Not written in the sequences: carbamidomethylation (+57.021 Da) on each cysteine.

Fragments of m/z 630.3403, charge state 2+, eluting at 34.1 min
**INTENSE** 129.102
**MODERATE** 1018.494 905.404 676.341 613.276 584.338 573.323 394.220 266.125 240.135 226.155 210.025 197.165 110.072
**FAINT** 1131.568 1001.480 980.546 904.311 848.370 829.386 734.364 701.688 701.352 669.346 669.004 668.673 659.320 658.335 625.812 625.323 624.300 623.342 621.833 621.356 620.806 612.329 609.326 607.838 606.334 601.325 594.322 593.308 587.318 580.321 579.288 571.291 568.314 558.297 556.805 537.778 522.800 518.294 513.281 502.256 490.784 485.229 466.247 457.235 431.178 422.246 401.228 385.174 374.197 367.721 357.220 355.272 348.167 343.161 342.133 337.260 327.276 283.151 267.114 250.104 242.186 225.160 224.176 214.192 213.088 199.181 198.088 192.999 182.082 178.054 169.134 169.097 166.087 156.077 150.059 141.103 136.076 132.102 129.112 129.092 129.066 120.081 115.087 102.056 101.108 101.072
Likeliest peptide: KIIGGDPKGNNF (confidence 99%)
Modified residues: none
Formula: C56H90N16O17
Calculated monoisotopic mass: 1258.6670 Da
Precursor error: -0.7 ppm
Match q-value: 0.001
Protein's organism: Homo sapiens
Neutral mass: 1258.666 Da
Termini: one end was not made by the enzyme
Order not shown by the fragments: G4-D6, K8-N10
Fragment annotation: 166.087 (y1 +F), 579.288 (y5), 676.341 (y6 +P), 905.404 (y9 +GGD), 1018.494 (y10 +I), 1131.568 (y11 +I), 242.186 (b2 +KI), 355.272 (b3 +I), 584.338 (b6 +GGD), 980.546 (b10), 490.784 (b10(2+)), 659.320 (y6-NH3), 1001.480 (y10-NH3), 224.176 (b2-H2O), 225.160 (b2-NH3), 337.260 (b3-H2O), 101.108 (a1), 214.192 (a2), 327.276 (a3), 621.833 (prec-NH3(2+)), 343.161 (internal IGGD), 120.081 (imm. F)

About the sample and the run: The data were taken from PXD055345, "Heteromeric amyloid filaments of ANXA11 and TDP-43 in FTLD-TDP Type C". The biological material was derived from Homo sapiens. Enzymatic digestion was performed using chymotrypsin. MS2 spectra: HCD, acquired on Q Exactive Plus.